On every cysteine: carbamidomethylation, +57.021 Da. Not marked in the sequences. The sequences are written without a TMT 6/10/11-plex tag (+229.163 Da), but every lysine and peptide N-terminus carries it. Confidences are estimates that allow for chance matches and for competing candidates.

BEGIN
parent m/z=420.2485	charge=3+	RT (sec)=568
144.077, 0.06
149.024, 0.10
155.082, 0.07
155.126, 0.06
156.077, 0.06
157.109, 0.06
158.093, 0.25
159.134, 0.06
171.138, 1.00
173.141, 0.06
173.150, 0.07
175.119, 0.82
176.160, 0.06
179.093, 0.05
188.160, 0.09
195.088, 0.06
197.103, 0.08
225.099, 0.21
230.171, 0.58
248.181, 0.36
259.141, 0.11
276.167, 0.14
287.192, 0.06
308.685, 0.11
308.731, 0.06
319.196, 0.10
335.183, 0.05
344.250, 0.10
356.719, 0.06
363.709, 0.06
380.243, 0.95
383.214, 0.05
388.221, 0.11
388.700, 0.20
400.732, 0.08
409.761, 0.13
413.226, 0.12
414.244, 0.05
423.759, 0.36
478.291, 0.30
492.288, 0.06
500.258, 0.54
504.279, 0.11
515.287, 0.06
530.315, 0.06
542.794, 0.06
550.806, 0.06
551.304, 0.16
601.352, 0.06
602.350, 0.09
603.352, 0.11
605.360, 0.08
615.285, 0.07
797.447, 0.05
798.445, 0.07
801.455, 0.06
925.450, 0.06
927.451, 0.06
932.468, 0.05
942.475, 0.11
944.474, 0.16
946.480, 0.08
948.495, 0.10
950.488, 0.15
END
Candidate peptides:
  GKDSHTR: 0.99
Mods: only the fixed ones; Intensity explained: 43%; Bond coverage: 6 of 6; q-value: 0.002; Protein match: Myelin basic protein (Mbp, P04370); Location: 189-195; Protein's organism: Mus musculus; Measured neutral mass: 1257.724 Da; Peptide ends: one end was not made by the enzyme
Annotated peaks: 157.11 y1-H2O+ | 158.09 y1-NH3+ | 175.12 y1+ | 230.17 cleaved tag | 259.14 y2-NH3+ | 276.17 y2+ | 287.19 b1+ | 380.24 b3++ | 413.23 y3+ | 414.24 precursor-H2O+++ | 423.76 b4++ | 492.29 b5++ | 500.26 y4+ | 615.29 y5+

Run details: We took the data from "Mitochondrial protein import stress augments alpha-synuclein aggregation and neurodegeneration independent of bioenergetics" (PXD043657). Sample species: Mus musculus. Sample conditions: material: spinal cord, Triton X-100 insoluble fraction; extract: 0.5% Triton X-100 insoluble fraction. Proteins were subjected to digestion with trypsin. These spectra were measured on Orbitrap Fusion Lumos.